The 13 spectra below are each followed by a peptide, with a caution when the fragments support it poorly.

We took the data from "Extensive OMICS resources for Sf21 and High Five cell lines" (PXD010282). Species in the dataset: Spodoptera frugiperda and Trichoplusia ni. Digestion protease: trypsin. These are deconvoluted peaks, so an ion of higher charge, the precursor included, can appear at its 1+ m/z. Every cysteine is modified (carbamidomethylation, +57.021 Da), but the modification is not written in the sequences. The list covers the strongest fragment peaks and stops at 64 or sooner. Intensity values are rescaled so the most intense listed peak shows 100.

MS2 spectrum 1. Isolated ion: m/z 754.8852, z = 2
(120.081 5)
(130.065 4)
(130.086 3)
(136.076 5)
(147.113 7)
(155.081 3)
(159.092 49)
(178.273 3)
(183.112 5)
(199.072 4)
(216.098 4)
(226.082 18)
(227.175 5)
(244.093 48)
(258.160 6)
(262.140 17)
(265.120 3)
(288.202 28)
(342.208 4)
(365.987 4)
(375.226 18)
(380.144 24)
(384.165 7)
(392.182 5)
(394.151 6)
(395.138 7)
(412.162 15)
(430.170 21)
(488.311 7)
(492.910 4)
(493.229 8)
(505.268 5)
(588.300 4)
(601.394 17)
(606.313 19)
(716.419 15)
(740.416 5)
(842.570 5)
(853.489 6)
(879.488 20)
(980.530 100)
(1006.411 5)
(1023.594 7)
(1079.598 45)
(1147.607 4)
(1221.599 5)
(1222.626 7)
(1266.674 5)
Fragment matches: 147.113 -> y1 +K, 262.140 -> y2 +D, 375.226 -> y3 +I, 488.311 -> y4 +L, 601.394 -> y5 +L, 716.419 -> y6 +D, 879.488 -> y7 +Y, 980.530 -> y8 +T, 1079.598 -> y9 +V, 244.093 -> b2 +EN, 430.170 -> b3 +W, 130.086 -> y1-NH3, 226.082 -> b2-H2O, 412.162 -> b3-H2O, 216.098 -> a2, 227.175 -> int. LL, 265.120 -> int. TY, 380.144 -> int. TYD, 392.182 -> int. YDL, 493.229 -> int. TYDL, 505.268 -> int. YDLL, 136.076 -> imm(Y), 159.092 -> imm(W)
Best candidate: ENWVTYDLLIDK - 99%
PTMs: none
Calculated monoisotopic mass: 1507.7559 Da
Protein: Nesprin-1-like isoform X1 (LOC113497210, A0A7E5VVT2)
Protein positions: 14506-14517
Residues the ladder does not order: E1-N2

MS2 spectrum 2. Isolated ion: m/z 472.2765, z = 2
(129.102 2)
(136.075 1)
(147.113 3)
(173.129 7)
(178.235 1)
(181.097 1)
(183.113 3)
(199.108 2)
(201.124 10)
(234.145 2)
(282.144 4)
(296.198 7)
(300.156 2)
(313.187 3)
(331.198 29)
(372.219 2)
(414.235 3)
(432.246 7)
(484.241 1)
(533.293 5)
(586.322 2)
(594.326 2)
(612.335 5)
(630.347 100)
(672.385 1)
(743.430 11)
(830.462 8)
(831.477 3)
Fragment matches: 147.113 -> y1 +K, 234.145 -> y2 +S, 331.198 -> y3 +P, 432.246 -> y4 +T, 533.293 -> y5 +T, 630.347 -> y6 +P, 743.430 -> y7 +I, 372.219 -> y7^2, 830.462 -> y8 +S, 201.124 -> b2 +LS, 129.102 -> y1-H2O, 313.187 -> y3-H2O, 414.235 -> y4-H2O, 612.335 -> y6-H2O, 183.113 -> b2-H2O, 296.198 -> b3-H2O, 173.129 -> a2, 181.097 -> int. PT-H2O, 199.108 -> int. PT, 282.144 -> int. PTT-H2O, 300.156 -> int. PTT, 484.241 -> int. PTTPS
Best candidate: LSIPTTPSK - 99%
PTMs: none
Calculated monoisotopic mass: 942.5386 Da
Protein: Nucleolar protein dao-5-like (LOC113504951, A0A7E5WR87)
Protein positions: 918-926
Residues the ladder does not order: none

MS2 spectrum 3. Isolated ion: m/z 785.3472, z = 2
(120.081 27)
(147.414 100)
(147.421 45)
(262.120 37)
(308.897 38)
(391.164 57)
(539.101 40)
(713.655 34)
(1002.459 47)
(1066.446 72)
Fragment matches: 1066.446 -> y10, 262.120 -> b2 +FN, 391.164 -> b3 +E, 120.081 -> imm(F)
Best candidate: FNEIGGDQATEM(+15.99)NK - 60%

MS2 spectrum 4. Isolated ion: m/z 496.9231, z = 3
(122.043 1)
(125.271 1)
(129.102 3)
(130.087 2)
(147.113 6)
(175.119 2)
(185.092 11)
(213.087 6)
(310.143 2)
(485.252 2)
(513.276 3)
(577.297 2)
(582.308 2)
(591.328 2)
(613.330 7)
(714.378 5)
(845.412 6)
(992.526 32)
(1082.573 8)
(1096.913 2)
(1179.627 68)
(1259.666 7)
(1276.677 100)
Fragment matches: 175.119 -> y1 +R, 513.276 -> y10^2, 1082.573 -> y11 +G, 1179.627 -> y12 +P, 1276.677 -> y13 +P, 213.087 -> b2 +DP, 310.143 -> b3 +P, 185.092 -> a2
Best candidate: DPPPGPSRPSPASAR - 90%
PTMs: none
Calculated monoisotopic mass: 1487.7481 Da
Protein: Serine/arginine repetitive matrix protein 2-like (LOC113508830, A0A7E5X5N9)
Protein positions: 427-441
Residues the ladder does not order: D1-P2, P6-A14

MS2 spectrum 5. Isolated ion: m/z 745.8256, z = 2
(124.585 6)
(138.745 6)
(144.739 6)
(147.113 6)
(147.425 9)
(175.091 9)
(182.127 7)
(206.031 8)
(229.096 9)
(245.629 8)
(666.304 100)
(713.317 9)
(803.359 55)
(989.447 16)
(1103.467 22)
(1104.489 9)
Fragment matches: 666.304 -> y5, 803.359 -> y6 +H, 989.447 -> y7 +W, 1103.467 -> y8 +N, 175.091 -> a2
Best candidate: AMNANWHPSCFR - 90%
PTMs: only the fixed ones
Calculated monoisotopic mass: 1489.6343 Da
Residues the ladder does not order: A1-A4, P8-R12

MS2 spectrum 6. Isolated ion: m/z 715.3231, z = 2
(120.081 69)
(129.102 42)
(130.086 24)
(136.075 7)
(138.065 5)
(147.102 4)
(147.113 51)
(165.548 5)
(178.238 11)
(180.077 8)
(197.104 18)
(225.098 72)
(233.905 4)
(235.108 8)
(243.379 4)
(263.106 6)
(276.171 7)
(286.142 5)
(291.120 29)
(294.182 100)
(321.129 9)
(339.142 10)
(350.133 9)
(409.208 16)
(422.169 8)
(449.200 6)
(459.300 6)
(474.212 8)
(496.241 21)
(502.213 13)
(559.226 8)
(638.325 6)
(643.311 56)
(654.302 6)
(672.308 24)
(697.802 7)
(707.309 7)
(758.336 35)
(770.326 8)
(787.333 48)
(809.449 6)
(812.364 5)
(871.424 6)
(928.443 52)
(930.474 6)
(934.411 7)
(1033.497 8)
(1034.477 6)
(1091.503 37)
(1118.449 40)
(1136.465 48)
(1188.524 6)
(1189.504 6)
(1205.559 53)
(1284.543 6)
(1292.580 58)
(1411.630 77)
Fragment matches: 147.113 -> y1 +K, 294.182 -> y2 +F, 409.208 -> y3 +D, 496.241 -> y4 +S, 643.311 -> y5 +F, 758.336 -> y6 +D, 871.424 -> y7 +I, 928.443 -> y8 +G, 1091.503 -> y9 +Y, 1205.559 -> y10 +N, 1292.580 -> y11 +S, 225.098 -> b2 +HS, 339.142 -> b3 +N, 559.226 -> b5 +YG, 672.308 -> b6 +I, 787.333 -> b7 +D, 934.411 -> b8 +F, 1136.465 -> b10 +SD, 129.102 -> y1-H2O, 130.086 -> y1-NH3, 276.171 -> y2-H2O, 1188.524 -> y10-NH3, 321.129 -> b3-H2O, 654.302 -> b6-H2O, 1118.449 -> b10-H2O, 197.104 -> a2, 235.108 -> int. FS, 286.142 -> int. GID, 350.133 -> int. DFS, 422.169 -> int. SNYG, 449.200 -> int. YGID, 120.081 -> imm(F), 136.075 -> imm(Y)
Best candidate: HSNYGIDFSDFK - 99%
PTMs: none
Calculated monoisotopic mass: 1428.6310 Da
Protein: Uncharacterized protein LOC113494796 (LOC113494796, A0A7E5VL84)
Protein positions: 1645-1656
Residues the ladder does not order: none

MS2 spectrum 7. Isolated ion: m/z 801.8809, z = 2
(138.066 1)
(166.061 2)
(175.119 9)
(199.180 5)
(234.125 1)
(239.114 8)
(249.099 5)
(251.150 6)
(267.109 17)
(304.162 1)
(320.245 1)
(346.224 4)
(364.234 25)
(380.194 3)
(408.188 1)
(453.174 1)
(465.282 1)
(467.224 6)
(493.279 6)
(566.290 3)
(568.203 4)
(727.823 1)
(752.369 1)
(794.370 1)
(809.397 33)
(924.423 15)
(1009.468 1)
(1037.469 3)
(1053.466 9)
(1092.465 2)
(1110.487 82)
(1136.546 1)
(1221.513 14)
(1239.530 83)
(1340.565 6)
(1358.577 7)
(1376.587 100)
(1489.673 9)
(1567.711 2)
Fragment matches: 175.119 -> y1 +R, 304.162 -> y2 +E, 467.224 -> y3 +Y, 566.290 -> y4 +V, 752.369 -> y5 +W, 809.397 -> y6 +G, 924.423 -> y7 +D, 1053.466 -> y8 +E, 1110.487 -> y9 +G, 1239.530 -> y10 +E, 1376.587 -> y11 +H, 1489.673 -> y12 +L, 364.234 -> b3 +LLH, 493.279 -> b4 +E, 794.370 -> b7 +GED, 1037.469 -> b9 +GW, 1136.546 -> b10 +V, 1221.513 -> y10-H2O, 1358.577 -> y11-H2O, 346.224 -> b3-H2O, 199.180 -> a2, 465.282 -> a4, 239.114 -> int. HE-CO, 249.099 -> int. HE-H2O, 251.150 -> int. LH, 267.109 -> int. HE, 380.194 -> int. LHE, 453.174 -> int. HEGE
Best candidate: LLHEGEDGWVYER - 99%
PTMs: none
Calculated monoisotopic mass: 1601.7474 Da
Protein: pyridoxal 5'-phosphate synthase (LOC113498462, A0A7E5W0W5)
Protein positions: 240-252
Residues the ladder does not order: none

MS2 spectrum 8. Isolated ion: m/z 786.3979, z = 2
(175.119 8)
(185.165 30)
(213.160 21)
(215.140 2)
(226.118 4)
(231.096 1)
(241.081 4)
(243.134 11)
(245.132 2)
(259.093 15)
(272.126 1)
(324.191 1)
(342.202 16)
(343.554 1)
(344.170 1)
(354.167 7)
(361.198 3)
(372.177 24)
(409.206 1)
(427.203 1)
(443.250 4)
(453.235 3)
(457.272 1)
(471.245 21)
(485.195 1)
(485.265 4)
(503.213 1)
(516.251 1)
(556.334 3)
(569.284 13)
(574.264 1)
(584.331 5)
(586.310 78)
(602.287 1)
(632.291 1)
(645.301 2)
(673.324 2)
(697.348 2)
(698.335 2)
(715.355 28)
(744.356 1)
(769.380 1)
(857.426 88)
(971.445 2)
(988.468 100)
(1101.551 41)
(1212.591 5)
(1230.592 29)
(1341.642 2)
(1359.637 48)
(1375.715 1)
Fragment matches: 175.119 -> y1 +R, 361.198 -> y2 +W, 586.310 -> y4 +PQ, 715.355 -> y5 +E, 857.426 -> y7 +AA, 988.468 -> y8 +M, 1101.551 -> y9 +L, 1230.592 -> y10 +E, 1359.637 -> y11 +E, 213.160 -> b2 +VI, 342.202 -> b3 +E, 471.245 -> b4 +E, 584.331 -> b5 +L, 344.170 -> y2-NH3, 569.284 -> y4-NH3, 971.445 -> y8-NH3, 1212.591 -> y10-H2O, 324.191 -> b3-H2O, 453.235 -> b4-H2O, 185.165 -> a2, 443.250 -> a4, 556.334 -> a5, 215.140 -> int. IE-CO, 226.118 -> int. PQ, 231.096 -> int. EE-CO, 241.081 -> int. EE-H2O, 243.134 -> int. IE, 245.132 -> int. LM, 259.093 -> int. EE, 272.126 -> int. AAE, 354.167 -> int. IEE-H2O, 372.177 -> int. IEE, 485.265 -> int. IEEL
Best candidate: VIEELMAAEPQWR - 99%
PTMs: none
Calculated monoisotopic mass: 1570.7814 Da
Residues the ladder does not order: V1-I2, P10-Q11

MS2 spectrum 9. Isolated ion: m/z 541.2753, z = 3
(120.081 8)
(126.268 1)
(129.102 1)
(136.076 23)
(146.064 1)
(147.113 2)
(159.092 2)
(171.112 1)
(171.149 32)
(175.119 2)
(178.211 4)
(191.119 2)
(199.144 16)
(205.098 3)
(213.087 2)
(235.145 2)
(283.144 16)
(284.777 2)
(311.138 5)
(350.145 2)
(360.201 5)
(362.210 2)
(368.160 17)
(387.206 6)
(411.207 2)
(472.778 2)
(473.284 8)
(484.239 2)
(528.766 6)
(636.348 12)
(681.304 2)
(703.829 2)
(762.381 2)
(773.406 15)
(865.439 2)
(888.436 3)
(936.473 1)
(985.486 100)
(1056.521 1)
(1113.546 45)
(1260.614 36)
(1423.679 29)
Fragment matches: 175.119 -> y1 +R, 360.201 -> y3 +GQ, 473.284 -> y4 +L, 636.348 -> y5 +Y, 773.406 -> y6 +H, 387.206 -> y6^2, 888.436 -> y7 +D, 985.486 -> y8 +P, 1056.521 -> y9 +A, 528.766 -> y9^2, 1113.546 -> y10 +G, 1260.614 -> y11 +F, 1423.679 -> y12 +Y, 199.144 -> b2 +VV, 362.210 -> b3 +Y, 484.239 -> y8-H2O^2, 703.829 -> y12-NH3^2, 171.149 -> a2, 171.112 -> int. LG, 205.098 -> int. FG, 213.087 -> int. PD, 283.144 -> int. YF-CO, 311.138 -> int. YF, 350.145 -> int. PDH, 368.160 -> int. YFG, 120.081 -> imm(F), 136.076 -> imm(Y)
Best candidate: VVYFGAPDHYLGQR - 99%
PTMs: none
Calculated monoisotopic mass: 1620.8049 Da
Protein: LOW QUALITY PROTEIN: laminin subunit alpha (LOC113499980, A0A7E5W722)
Protein positions: 1531-1544
Residues the ladder does not order: G12-Q13

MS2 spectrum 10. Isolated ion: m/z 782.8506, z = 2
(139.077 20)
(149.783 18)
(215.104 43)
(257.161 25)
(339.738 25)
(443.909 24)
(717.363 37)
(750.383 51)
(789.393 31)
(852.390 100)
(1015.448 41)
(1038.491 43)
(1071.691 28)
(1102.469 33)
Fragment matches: 852.390 -> y9, 1015.448 -> y10 +Y, 1102.469 -> y11 +S, 215.104 -> b2 +VD, 1038.491 -> y11-CH4SO
Best candidate: VDTFSYAGAGNSM(+15.99)TK - 90%
PTMs: oxidation on M13
Calculated monoisotopic mass: 1563.6875 Da
Residues the ladder does not order: V1-D2, T3-F4, A7-K15

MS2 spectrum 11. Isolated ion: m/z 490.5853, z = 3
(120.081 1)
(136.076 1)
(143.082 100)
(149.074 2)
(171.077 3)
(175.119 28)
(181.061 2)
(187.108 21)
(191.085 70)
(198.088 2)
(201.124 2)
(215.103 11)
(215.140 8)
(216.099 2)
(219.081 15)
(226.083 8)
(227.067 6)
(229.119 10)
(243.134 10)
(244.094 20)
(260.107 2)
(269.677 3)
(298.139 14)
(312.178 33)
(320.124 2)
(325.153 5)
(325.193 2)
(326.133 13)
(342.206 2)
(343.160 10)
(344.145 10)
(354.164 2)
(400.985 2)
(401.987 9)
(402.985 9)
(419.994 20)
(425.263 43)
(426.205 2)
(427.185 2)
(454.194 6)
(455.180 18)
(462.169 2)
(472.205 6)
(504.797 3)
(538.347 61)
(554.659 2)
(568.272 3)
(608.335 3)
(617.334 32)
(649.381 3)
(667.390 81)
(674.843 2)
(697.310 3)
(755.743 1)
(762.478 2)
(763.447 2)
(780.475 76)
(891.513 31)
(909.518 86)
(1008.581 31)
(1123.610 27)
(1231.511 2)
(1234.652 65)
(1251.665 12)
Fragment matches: 175.119 -> y1 +R, 312.178 -> y2 +H, 425.263 -> y3 +L, 538.347 -> y4 +L, 269.677 -> y4^2, 667.390 -> y5 +E, 780.475 -> y6 +L, 909.518 -> y7 +E, 1008.581 -> y8 +V, 504.797 -> y8^2, 1123.610 -> y9 +D, 1251.665 -> y10 +Q, 219.081 -> b2 +SM, 462.169 -> b4 +QD, 649.381 -> y5-H2O, 325.193 -> y5-H2O^2, 763.447 -> y6-NH3, 891.513 -> y7-H2O, 1234.652 -> y10-NH3, 617.334 -> y10-H2O^2, 191.085 -> a2, 187.108 -> int. DV-CO, 201.124 -> int. VE-CO, 215.103 -> int. DV, 215.140 -> int. EL-CO, 216.099 -> int. QD-CO, 229.119 -> int. VE, 243.134 -> int. EL, 244.094 -> int. QD, 260.107 -> int. MQ, 326.133 -> int. DVE-H2O, 343.160 -> int. QDV, 344.145 -> int. DVE, 472.205 -> int. QDVE
Best candidate: SMQDVELELLHR - 99%
PTMs: none
Calculated monoisotopic mass: 1468.7344 Da
Protein: oligopeptidase A (LOC113498031, A0A7E5VZF6)
Protein positions: 342-353
Residues the ladder does not order: S1-M2

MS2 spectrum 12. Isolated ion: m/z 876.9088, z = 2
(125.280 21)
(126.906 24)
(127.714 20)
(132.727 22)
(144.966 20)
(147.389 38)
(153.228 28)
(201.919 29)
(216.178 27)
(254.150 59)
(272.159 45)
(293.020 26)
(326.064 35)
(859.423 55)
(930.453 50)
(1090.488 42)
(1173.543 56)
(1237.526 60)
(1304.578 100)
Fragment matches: 859.423 -> y8, 930.453 -> y9 +A, 1090.488 -> y10 +C, 1237.526 -> y11 +M(+15.99), 272.159 -> b3 +LSA, 254.150 -> b3-H2O
Best candidate: LSALMM(+15.99)CADAGELQAR - 90%
PTMs: oxidation on M6
Calculated monoisotopic mass: 1751.8005 Da
Protein: WD repeat-containing protein 26 (LOC113497806, A0A7E5VZ16)
Protein positions: 155-170
Residues the ladder does not order: L1-A3, L4-M5, D9-R16

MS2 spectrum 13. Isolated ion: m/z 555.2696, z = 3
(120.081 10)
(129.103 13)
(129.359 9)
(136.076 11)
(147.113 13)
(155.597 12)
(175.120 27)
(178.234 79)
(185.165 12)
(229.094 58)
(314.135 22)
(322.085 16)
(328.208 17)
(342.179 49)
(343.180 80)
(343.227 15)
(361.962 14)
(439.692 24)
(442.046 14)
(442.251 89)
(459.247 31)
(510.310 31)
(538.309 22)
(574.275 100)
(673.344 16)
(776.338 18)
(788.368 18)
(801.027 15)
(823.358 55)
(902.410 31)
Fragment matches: 175.120 -> y1 +R, 459.247 -> y3 +FH, 574.275 -> y4 +D, 673.344 -> y5 +V, 788.368 -> y6 +D, 902.410 -> y7 +N, 120.081 -> imm(F)
Best candidate: LPGHNGSVNDVDFHR - 90%
PTMs: none
Calculated monoisotopic mass: 1662.7863 Da
Residues the ladder does not order: L1-V8, F13-H14